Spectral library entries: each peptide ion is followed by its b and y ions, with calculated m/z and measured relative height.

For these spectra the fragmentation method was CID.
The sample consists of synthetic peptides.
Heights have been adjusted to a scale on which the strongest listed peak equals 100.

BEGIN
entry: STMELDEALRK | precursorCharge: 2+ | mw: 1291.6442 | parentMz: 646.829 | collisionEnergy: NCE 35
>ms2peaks
> 1205.620 1 [y10]
> 1146.546 18 [b10]
> 1104.572 20 [y9]
> 990.445 2 [b9]
> 973.531 38 [y8]
> 877.361 3 [b8]
> 844.489 68 [y7]
> 806.324 4 [b7]
> 731.405 81 [y6]
> 677.281 17 [b6]
> 616.378 100 [y5]
> 603.313 28 [y10(2+)]
> 573.777 3 [b10(2+)]
> 562.254 8 [b5]
> 552.790 94 [y9(2+)]
> 487.335 46 [y4]
> 487.269 46 [y8(2+)]
> 449.170 19 [b4]
> 422.748 8 [y7(2+)]
> 416.298 12 [y3]
> 366.206 1 [y6(2+)]
> 320.127 3 [b3]
> 308.692 1 [y5(2+)]
> 303.214 15 [y2]
> 189.087 2 [b2]
END

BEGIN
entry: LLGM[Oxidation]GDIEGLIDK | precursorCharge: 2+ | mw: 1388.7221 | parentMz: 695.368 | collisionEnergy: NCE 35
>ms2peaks
> 1276.645 2 [y12]
> 1243.624 7 [b12]
> 1163.561 100 [y11]
> 1128.597 15 [b11]
> 1106.540 8 [y10]
> 1015.513 16 [b10]
> 959.504 55 [y9]
> 902.483 16 [y8]
> 902.429 16 [b9]
> 845.407 11 [b8]
> 787.456 19 [y7]
> 716.365 6 [b7]
> 674.372 29 [y6]
> 638.826 39 [y12(2+)]
> 603.281 8 [b6]
> 582.284 80 [y11(2+)]
> 553.774 7 [y10(2+)]
> 545.329 33 [y5]
> 488.308 7 [y4]
> 488.254 7 [b5]
> 480.256 1 [y9(2+)]
> 431.232 8 [b4]
> 394.232 1 [y7(2+)]
> 375.224 20 [y3]
> 337.690 1 [y6(2+)]
> 284.197 5 [b3]
> 262.140 15 [y2]
> 227.175 10 [b2]
END

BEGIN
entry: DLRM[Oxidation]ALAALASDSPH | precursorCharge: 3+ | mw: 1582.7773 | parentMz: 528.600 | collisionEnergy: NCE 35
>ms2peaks
> 1042.571 1 [b10]
> 981.500 1 [y10]
> 971.534 2 [b9]
> 868.416 1 [y9]
> 858.450 18 [b8]
> 797.379 2 [y8]
> 787.413 6 [b7]
> 734.882 1 [y14(2+)]
> 726.342 9 [y7]
> 716.376 4 [b6]
> 714.861 1 [b14(2+)]
> 678.340 1 [y13(2+)]
> 666.335 10 [b13(2+)]
> 622.819 17 [b12(2+)]
> 613.258 59 [y6]
> 603.292 2 [b5]
> 565.305 51 [b11(2+)]
> 542.221 60 [y5]
> 532.255 1 [b4]
> 521.789 5 [b10(2+)]
> 491.254 1 [y10(2+)]
> 486.271 100 [b9(2+)]
> 455.188 26 [y4]
> 434.712 2 [y9(2+)]
> 429.729 49 [b8(2+)]
> 399.193 3 [y8(2+)]
> 394.210 7 [b7(2+)]
> 385.219 2 [b3]
> 363.674 5 [y7(2+)]
> 358.692 2 [b6(2+)]
> 340.162 14 [y3]
> 307.132 1 [y6(2+)]
> 302.150 2 [b5(2+)]
> 253.130 6 [y2]
> 229.118 1 [b2]
> 228.098 1 [y4(2+)]
> 193.113 1 [b3(2+)]
> 156.077 1 [y1]
END

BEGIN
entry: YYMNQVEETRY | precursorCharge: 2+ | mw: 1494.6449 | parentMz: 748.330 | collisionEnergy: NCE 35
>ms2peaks
> 1332.589 2 [y10]
> 1314.578 1 [b10]
> 1169.526 61 [y9]
> 1158.477 6 [b9]
> 1057.430 7 [b8]
> 1038.485 57 [y8]
> 928.387 10 [b7]
> 924.442 24 [y7]
> 799.344 19 [b6]
> 796.384 66 [y6]
> 700.276 21 [b5]
> 697.315 100 [y5]
> 666.798 13 [y10(2+)]
> 657.793 91 [b10(2+)]
> 585.266 20 [y9(2+)]
> 572.217 9 [b4]
> 568.273 50 [y4]
> 519.746 2 [y8(2+)]
> 462.725 1 [y7(2+)]
> 458.174 7 [b3]
> 439.230 33 [y3]
> 398.695 1 [y6(2+)]
> 338.182 19 [y2]
> 327.134 36 [b2]
END

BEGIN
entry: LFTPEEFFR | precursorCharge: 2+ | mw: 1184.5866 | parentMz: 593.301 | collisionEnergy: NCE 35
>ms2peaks
> 1072.510 1 [y8]
> 1011.482 1 [b8]
> 925.441 71 [y7]
> 864.414 2 [b7]
> 824.394 100 [y6]
> 727.341 3 [y5]
> 717.345 2 [b6]
> 598.298 1 [y4]
> 536.759 2 [y8(2+)]
> 469.256 3 [y3]
> 463.224 67 [y7(2+)]
> 459.260 1 [b4]
> 412.701 15 [y6(2+)]
> 364.174 1 [y5(2+)]
> 362.207 45 [b3]
> 322.187 3 [y2]
> 261.160 27 [b2]
> 175.119 1 [y1]
END

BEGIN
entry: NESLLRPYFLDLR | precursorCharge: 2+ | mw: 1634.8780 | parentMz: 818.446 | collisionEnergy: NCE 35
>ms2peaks
> 1521.842 1 [y12]
> 1461.774 3 [b12]
> 1392.800 1 [y11]
> 1348.690 100 [b11]
> 1305.768 1 [y10]
> 1233.663 2 [b10]
> 1192.684 1 [y9]
> 1120.579 2 [b9]
> 1079.600 1 [y8]
> 973.510 2 [b8]
> 923.499 9 [y7]
> 826.446 1 [y6]
> 810.447 10 [b7]
> 761.425 1 [y12(2+)]
> 731.390 1 [b12(2+)]
> 713.394 4 [b6]
> 696.904 20 [y11(2+)]
> 674.848 1 [b11(2+)]
> 663.382 1 [y5]
> 653.388 1 [y10(2+)]
> 617.335 1 [b10(2+)]
> 596.846 1 [y9(2+)]
> 560.793 1 [b9(2+)]
> 557.293 1 [b5]
> 540.303 1 [y8(2+)]
> 516.314 1 [y4]
> 487.259 1 [b8(2+)]
> 462.253 1 [y7(2+)]
> 444.209 1 [b4]
> 403.230 1 [y3]
> 357.201 1 [b6(2+)]
> 331.125 1 [b3]
> 288.203 35 [y2]
> 244.093 1 [b2]
END

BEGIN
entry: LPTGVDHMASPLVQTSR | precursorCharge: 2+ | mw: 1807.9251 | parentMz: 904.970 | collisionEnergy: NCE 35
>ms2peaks
> 1695.848 1 [y16]
> 1634.821 2 [b16]
> 1598.796 9 [y15]
> 1547.789 3 [b15]
> 1497.748 7 [y14]
> 1446.741 7 [b14]
> 1440.726 3 [y13]
> 1341.658 36 [y12]
> 1318.682 17 [b13]
> 1226.631 79 [y11]
> 1219.614 8 [b12]
> 1106.530 3 [b11]
> 1089.572 55 [y10]
> 1009.477 27 [b10]
> 958.532 93 [y9]
> 922.445 22 [b9]
> 887.495 68 [y8]
> 851.408 42 [b8]
> 848.428 35 [y16(2+)]
> 817.914 6 [b16(2+)]
> 800.462 100 [y7]
> 774.398 1 [b15(2+)]
> 749.378 33 [y14(2+)]
> 723.874 1 [b14(2+)]
> 720.367 17 [b7]
> 703.410 2 [y6]
> 671.333 7 [y12(2+)]
> 613.819 13 [y11(2+)]
> 610.311 1 [b12(2+)]
> 590.326 8 [y5]
> 583.309 21 [b6]
> 553.769 1 [b11(2+)]
> 545.290 1 [y10(2+)]
> 505.242 1 [b10(2+)]
> 491.257 13 [y4]
> 468.282 4 [b5]
> 461.726 1 [b9(2+)]
> 426.208 1 [b8(2+)]
> 369.213 2 [b4]
> 363.199 3 [y3]
> 312.192 1 [b3]
> 262.151 1 [y2]
END

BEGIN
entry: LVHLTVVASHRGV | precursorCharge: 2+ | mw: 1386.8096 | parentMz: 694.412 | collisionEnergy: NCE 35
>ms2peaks
> 1175.664 8 [y11]
> 1057.615 2 [b10]
> 1038.605 24 [y10]
> 925.521 78 [y9]
> 920.556 7 [b9]
> 833.524 13 [b8]
> 824.474 33 [y8]
> 762.487 13 [b7]
> 725.405 46 [y7]
> 663.419 32 [b6]
> 626.337 53 [y6]
> 607.362 42 [b11(2+)]
> 588.336 100 [y11(2+)]
> 564.350 19 [b5]
> 555.300 30 [y5]
> 529.311 6 [b10(2+)]
> 519.806 9 [y10(2+)]
> 468.268 11 [y4]
> 463.303 17 [b4]
> 463.264 17 [y9(2+)]
> 460.782 10 [b9(2+)]
> 417.266 2 [b8(2+)]
> 363.206 4 [y7(2+)]
> 350.219 21 [b3]
> 332.213 9 [b6(2+)]
> 331.209 5 [y3]
> 213.160 1 [b2]
END

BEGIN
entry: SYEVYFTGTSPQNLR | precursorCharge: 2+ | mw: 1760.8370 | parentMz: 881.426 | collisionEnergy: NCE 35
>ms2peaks
> 1587.733 7 [b14]
> 1511.749 1 [y13]
> 1474.649 3 [b13]
> 1382.706 5 [y12]
> 1360.606 3 [b12]
> 1283.638 28 [y11]
> 1232.547 1 [b11]
> 1135.494 17 [b10]
> 1120.575 42 [y10]
> 1048.462 20 [b9]
> 973.506 48 [y9]
> 947.415 7 [b8]
> 890.393 5 [b7]
> 872.458 79 [y8]
> 815.437 23 [y7]
> 789.345 16 [b6]
> 756.378 4 [y13(2+)]
> 714.389 56 [y6]
> 691.857 2 [y12(2+)]
> 642.323 13 [y11(2+)]
> 642.277 13 [b5]
> 627.357 100 [y5]
> 560.791 1 [y10(2+)]
> 530.305 2 [y4]
> 487.257 1 [y9(2+)]
> 479.214 10 [b4]
> 408.222 1 [y7(2+)]
> 402.246 4 [y3]
> 380.145 8 [b3]
> 288.203 2 [y2]
> 251.103 1 [b2]
END

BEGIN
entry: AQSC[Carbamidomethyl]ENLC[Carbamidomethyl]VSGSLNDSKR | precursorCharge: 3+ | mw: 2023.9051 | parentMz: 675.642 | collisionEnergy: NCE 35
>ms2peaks
> 1222.584 1 [y11]
> 1149.466 1 [b10]
> 1062.554 1 [y10]
> 1062.434 1 [b9]
> 977.441 1 [y17(2+)]
> 963.485 1 [y9]
> 963.366 1 [b8]
> 913.412 100 [y16(2+)]
> 876.453 1 [y8]
> 869.896 23 [y15(2+)]
> 819.432 1 [y7]
> 803.335 1 [b7]
> 789.881 5 [y14(2+)]
> 732.400 1 [y6]
> 725.359 3 [y13(2+)]
> 690.251 1 [b6]
> 668.338 1 [y12(2+)]
> 619.316 2 [y5]
> 611.796 3 [y11(2+)]
> 576.208 1 [b5]
> 531.781 1 [y10(2+)]
> 505.273 1 [y4]
> 482.246 1 [y9(2+)]
> 447.166 1 [b4]
> 438.730 1 [y8(2+)]
> 410.220 1 [y7(2+)]
> 390.246 1 [y3]
> 366.704 1 [y6(2+)]
> 287.135 1 [b3]
> 253.140 1 [y4(2+)]
> 200.103 2 [b2]
END

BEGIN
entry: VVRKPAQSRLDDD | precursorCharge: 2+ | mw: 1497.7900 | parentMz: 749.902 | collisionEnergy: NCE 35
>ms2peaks
> 1144.559 4 [y10]
> 1022.622 1 [b9]
> 1016.464 4 [y9]
> 919.412 1 [y8]
> 866.521 1 [b8]
> 848.374 1 [y7]
> 779.489 1 [b7]
> 720.316 1 [y6]
> 700.368 2 [y12(2+)]
> 683.383 100 [b12(2+)]
> 651.430 1 [b6]
> 650.834 1 [y11(2+)]
> 633.284 1 [y5]
> 625.870 81 [b11(2+)]
> 580.393 1 [b5]
> 568.357 2 [b10(2+)]
> 511.815 5 [b9(2+)]
> 483.340 3 [b4]
> 477.183 1 [y4]
> 424.691 1 [y7(2+)]
> 390.248 1 [b7(2+)]
> 355.245 3 [b3]
> 326.219 1 [b6(2+)]
END

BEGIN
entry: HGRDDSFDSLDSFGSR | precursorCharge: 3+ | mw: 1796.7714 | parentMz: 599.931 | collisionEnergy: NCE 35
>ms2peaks
> 1447.597 1 [y13]
> 1332.570 1 [y12]
> 1332.545 1 [b12]
> 1245.513 1 [b11]
> 1217.543 4 [y11]
> 1130.511 1 [y10]
> 1130.486 1 [b10]
> 1017.402 3 [b9]
> 983.443 8 [y9]
> 930.370 8 [b8]
> 868.416 28 [y8]
> 830.864 17 [y15(2+)]
> 815.343 7 [b7]
> 812.337 2 [b15(2+)]
> 802.353 1 [y14(2+)]
> 781.384 16 [y7]
> 768.821 3 [b14(2+)]
> 740.310 6 [b13(2+)]
> 724.302 1 [y13(2+)]
> 668.300 87 [y6]
> 668.275 87 [b6]
> 666.789 15 [y12(2+)]
> 666.776 15 [b12(2+)]
> 623.260 28 [b11(2+)]
> 609.275 1 [y11(2+)]
> 581.243 8 [b5]
> 565.759 19 [y10(2+)]
> 565.747 19 [b10(2+)]
> 553.273 50 [y5]
> 509.205 32 [b9(2+)]
> 492.225 1 [y9(2+)]
> 466.241 100 [y4]
> 466.216 100 [b4]
> 434.712 1 [y8(2+)]
> 408.175 10 [b7(2+)]
> 391.196 1 [y7(2+)]
> 351.189 1 [b3]
> 334.654 4 [y6(2+)]
> 334.641 4 [b6(2+)]
> 319.172 11 [y3]
> 291.125 17 [b5(2+)]
> 277.140 1 [y5(2+)]
> 262.151 1 [y2]
> 233.624 3 [y4(2+)]
> 233.611 3 [b4(2+)]
> 195.088 1 [b2]
> 176.098 1 [b3(2+)]
> 175.119 1 [y1]
END

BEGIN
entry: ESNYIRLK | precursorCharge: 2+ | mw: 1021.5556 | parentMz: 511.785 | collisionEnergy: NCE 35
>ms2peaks
> 893.520 6 [y7]
> 876.457 23 [b7]
> 806.488 15 [y6]
> 763.373 10 [b6]
> 692.445 33 [y5]
> 607.272 3 [b5]
> 529.382 47 [y4]
> 494.188 96 [b4]
> 447.264 100 [y7(2+)]
> 438.732 13 [b7(2+)]
> 416.298 37 [y3]
> 403.748 42 [y6(2+)]
> 382.190 4 [b6(2+)]
> 346.726 2 [y5(2+)]
> 331.125 5 [b3]
> 265.195 1 [y4(2+)]
> 260.197 10 [y2]
> 217.082 4 [b2]
> 147.113 3 [y1]
END

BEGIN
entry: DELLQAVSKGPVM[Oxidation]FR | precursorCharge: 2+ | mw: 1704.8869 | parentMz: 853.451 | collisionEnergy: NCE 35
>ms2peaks
> 1531.782 2 [b14]
> 1461.825 1 [y13]
> 1384.714 1 [b13]
> 1348.741 4 [y12]
> 1237.679 3 [b12]
> 1235.656 20 [y11]
> 1138.610 1 [b11]
> 1107.598 43 [y10]
> 1041.557 12 [b10]
> 1036.561 40 [y9]
> 984.536 2 [b9]
> 937.492 83 [y8]
> 856.441 4 [b8]
> 850.460 1 [y7]
> 795.937 26 [y14(2+)]
> 769.409 19 [b7]
> 766.395 1 [b14(2+)]
> 731.416 23 [y13(2+)]
> 722.365 100 [y6]
> 674.874 15 [y12(2+)]
> 670.341 26 [b6]
> 665.344 22 [y5]
> 619.343 2 [b12(2+)]
> 618.332 6 [y11(2+)]
> 599.304 4 [b5]
> 568.291 1 [y4]
> 554.303 4 [y10(2+)]
> 521.282 1 [b10(2+)]
> 518.784 1 [y9(2+)]
> 471.245 10 [b4]
> 469.250 6 [y8(2+)]
> 469.223 6 [y3]
> 358.161 23 [b3]
> 322.187 3 [y2]
> 245.077 5 [b2]
END